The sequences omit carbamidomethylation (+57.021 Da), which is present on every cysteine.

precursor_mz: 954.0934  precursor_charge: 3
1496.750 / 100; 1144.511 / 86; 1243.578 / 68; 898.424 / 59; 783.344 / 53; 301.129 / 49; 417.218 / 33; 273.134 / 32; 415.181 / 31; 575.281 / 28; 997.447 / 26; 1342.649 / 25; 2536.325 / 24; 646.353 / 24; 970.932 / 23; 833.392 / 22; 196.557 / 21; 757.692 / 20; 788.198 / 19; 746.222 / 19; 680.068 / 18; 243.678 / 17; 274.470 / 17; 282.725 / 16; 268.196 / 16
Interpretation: NWGEGWGFMPNGNAVVFVDNHDNQR
Estimated confidence: 90%
Molecular formula: C126H174N38O38S; Monoisotopic mass: 2859.2572 Da; Precursor error: +0.4 ppm
Ion assignments: 1144.511 = y(9); 1243.578 = y(10); 898.424 = y(16)^2; 783.344 = y(6); 301.129 = b(2); 417.218 = y(3); 273.134 = a(2); 997.447 = y(8); 1342.649 = y(11)

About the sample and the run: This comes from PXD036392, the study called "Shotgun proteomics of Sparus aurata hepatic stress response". The sample under study is from Sparus aurata. Enzyme: trypsin. The instrument used was Q Exactive.